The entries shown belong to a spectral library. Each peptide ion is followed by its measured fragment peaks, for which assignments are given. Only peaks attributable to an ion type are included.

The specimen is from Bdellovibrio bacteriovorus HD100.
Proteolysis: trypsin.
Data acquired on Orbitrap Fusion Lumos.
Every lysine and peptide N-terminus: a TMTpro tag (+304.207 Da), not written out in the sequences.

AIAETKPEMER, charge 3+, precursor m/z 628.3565
m=287.135 i=202 [y2-NH3]
m=305.215 i=751 [cleaved tag]
m=348.257 i=258 [a1]
m=376.251 i=999 [b1]
m=435.201 i=703 [y3]
m=489.336 i=482 [b2]
m=560.370 i=336 [b3]
m=611.887 i=756 [b6²⁺]
m=661.295 i=808 [y5]
m=689.414 i=421 [b4]
m=724.926 i=186 [b8²⁺]
m=1323.696 i=267 [y8]
m=1394.722 i=412 [y9]
Confidence: very high, 99%

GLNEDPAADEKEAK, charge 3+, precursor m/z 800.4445
m=305.214 i=231 [cleaved tag]
m=362.237 i=159 [b1]
m=451.320 i=361 [y1]
m=475.319 i=133 [b2]
m=522.357 i=241 [y2]
m=542.356 i=100 [y4²⁺]
m=589.362 i=110 [b3]
m=606.877 i=274 [y5²⁺]
m=651.399 i=94 [y3]
m=699.911 i=59 [y7²⁺]
m=718.402 i=151 [b4]
m=783.953 i=521 [y9²⁺]
m=784.453 i=834 [y9²⁺+i]
m=794.777 i=109 [p-NH3³⁺]
m=833.431 i=999 [b5]
m=841.465 i=96 [y10²⁺]
m=939.494 i=76 [b12²⁺]
m=939.994 i=164 [b12²⁺+i]
m=1072.564 i=71 [b8]
m=1187.591 i=159 [b9]
m=1316.632 i=65 [b10]
m=1566.903 i=97 [y9]
m=1567.909 i=111 [y9+i]
Confidence: very high, 99%

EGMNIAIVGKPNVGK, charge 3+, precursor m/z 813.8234
m=305.214 i=161 [cleaved tag]
m=406.261 i=32 [a1]
m=434.257 i=180 [b1]
m=451.319 i=96 [y1]
m=490.330 i=84 [y2-H2O]
m=491.278 i=81 [b2]
m=508.341 i=317 [y2]
m=589.396 i=57 [y3-H2O]
m=594.323 i=35 [a3]
m=607.409 i=117 [y3]
m=622.318 i=92 [b3]
m=625.906 i=49 [y6²⁺]
m=654.417 i=191 [y7²⁺]
m=702.484 i=41 [int. IVGK]
m=703.952 i=89 [y8²⁺]
m=721.455 i=45 [y4]
m=736.361 i=327 [b4]
m=796.009 i=50 [y10²⁺]
m=811.482 i=415 [b10²⁺]
m=818.504 i=999 [y5]
m=849.445 i=266 [b5]
m=917.030 i=50 [b12²⁺]
m=917.531 i=71 [b12²⁺+i]
m=920.482 i=428 [b6]
m=966.565 i=40 [b13²⁺]
m=967.064 i=57 [b13²⁺+i]
m=1005.571 i=32 [a7]
m=1033.565 i=288 [b7]
m=1132.635 i=224 [b8]
m=1307.827 i=133 [y7]
m=1406.894 i=96 [y8]
m=1591.018 i=29 [y10]
m=1621.949 i=32 [b10]
Confidence: very high, 99%

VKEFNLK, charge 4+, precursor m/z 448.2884
m=120.081 i=333 [imm F]
m=262.118 i=34 [int. FN]
m=305.214 i=329 [cleaved tag]
m=404.282 i=212 [b1]
m=418.796 i=671 [b2²⁺]
m=451.320 i=857 [y1]
m=483.317 i=999 [b3²⁺]
m=556.851 i=265 [b4²⁺]
m=564.405 i=202 [y2]
m=613.874 i=321 [b5²⁺]
m=661.418 i=170 [y3-NH3]
m=678.447 i=38 [y3]
m=808.490 i=35 [y4-NH3]
Confidence: very high, 99%

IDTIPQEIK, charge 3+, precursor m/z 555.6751
m=198.124 i=118 [int. PQ-CO]
m=226.118 i=424 [int. PQ]
m=240.098 i=25 [int. QE-H2O]
m=258.108 i=61 [int. QE]
m=282.706 i=42 [y2²⁺]
m=305.214 i=107 [cleaved tag]
m=355.161 i=374 [int. PQE]
m=390.303 i=61 [a1]
m=402.251 i=158 [y4-H2O²⁺]
m=411.255 i=40 [y4²⁺]
m=418.298 i=235 [b1]
m=451.272 i=101 [y5-NH3²⁺]
m=451.320 i=976 [y1]
m=459.782 i=188 [y5²⁺]
m=533.325 i=545 [b2]
m=564.404 i=509 [y2]
m=606.376 i=118 [a3]
m=616.363 i=260 [b3-H2O]
m=634.373 i=999 [b3]
m=675.437 i=130 [y3-H2O]
m=693.446 i=441 [y3]
m=719.464 i=202 [a4]
m=729.447 i=153 [b4-H2O]
m=747.457 i=459 [b4]
m=803.495 i=29 [y4-H2O]
m=804.480 i=128 [y4-NH3]
m=821.505 i=77 [y4]
m=918.558 i=123 [y5]
Confidence: very high, 99%